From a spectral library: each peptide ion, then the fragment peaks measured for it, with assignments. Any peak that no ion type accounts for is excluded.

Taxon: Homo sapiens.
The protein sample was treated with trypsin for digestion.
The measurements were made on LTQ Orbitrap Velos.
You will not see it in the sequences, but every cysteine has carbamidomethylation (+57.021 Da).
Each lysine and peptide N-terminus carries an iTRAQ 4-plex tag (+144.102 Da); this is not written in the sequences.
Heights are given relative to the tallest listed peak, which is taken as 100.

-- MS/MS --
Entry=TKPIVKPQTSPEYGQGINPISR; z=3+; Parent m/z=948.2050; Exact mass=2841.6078
mz,I,annotation
145.1067,12,intact tag
175.1183,12,y(1)
218.1614,5,a(1)
226.1174,6,internal PQ
262.1501,7,y(2)
455.2586,6,y(4)-NH3
472.2868,26,y(4)
490.3572,12,a(2)
500.3425,12,b(2)-H2O
518.3519,37,b(2)
541.3757,7,b(6)-H2O 2+
550.3800,100,b(6) 2+
582.4081,25,internal KPIV
586.3273,18,y(5)
662.9360,33,b(8) 2+
665.8370,5,y(12) 2+
700.4932,7,a(4)
704.4540,18,b(9)-H2O 2+
713.4607,11,b(9) 2+
728.4910,15,b(4)
747.9690,27,b(10)-H2O 2+
756.4306,16,y(7)
756.9751,23,b(10) 2+
807.5217,5,internal PIVKPQ
827.5573,18,b(5)
866.4887,7,y(8)-H2O
870.0213,16,b(12) 2+
872.4362,5,y(16) 2+
884.4929,5,y(8)
941.5183,26,y(9)
942.2031,29,precursor-H2O 3+
1008.5259,8,y(17) 2+
1099.7551,9,b(6)
1104.5735,8,y(10)
1163.1315,22,y(20) 2+
1186.1754,6,b(18) 2+
1233.6116,5,y(11)
1330.6678,51,y(12)
1417.6986,14,y(13)
1518.7426,6,y(14)
1743.8560,13,y(16)
Confidence: 0.99

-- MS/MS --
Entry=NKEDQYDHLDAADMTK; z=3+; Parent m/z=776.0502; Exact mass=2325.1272
mz,I,annotation
110.0713,40,imm. H
145.1080,7,intact tag
223.1555,7,internal HL-CO
225.0986,4,internal DH-CO
251.1508,9,internal HL
253.0939,4,internal DH
259.1523,5,b(1)
291.2160,24,y(1)
388.2136,11,b(4) 2+
392.2635,12,y(2)
452.2431,15,b(5) 2+
505.2915,3,y(3)-H2O
523.3044,56,y(3)
531.3494,4,b(2)
533.7728,6,b(6) 2+
573.2921,17,y(9) 2+
582.7782,4,b(7)-NH3 2+
591.2894,100,b(7) 2+
638.3308,27,y(4)
650.8138,12,b(8)-H2O 2+
659.8185,64,b(8) 2+
707.3598,3,b(9)-H2O 2+
709.3685,27,y(5)
716.3602,14,b(9) 2+
764.8729,7,b(10)-H2O 2+
767.8557,6,y(12)-NH3 2+
770.0482,12,precursor-H2O 3+
773.8749,48,b(10) 2+
780.4061,36,y(6)
809.3912,11,b(11) 2+
844.9120,5,b(12) 2+
877.4167,3,y(7)-H2O
893.4222,5,b(13)-H2O 2+
895.4330,57,y(7)
902.4239,12,b(13) 2+
903.4871,8,b(5)
1008.5153,14,y(8)
1145.5750,4,y(9)
1181.5688,29,b(7)
Confidence: 0.99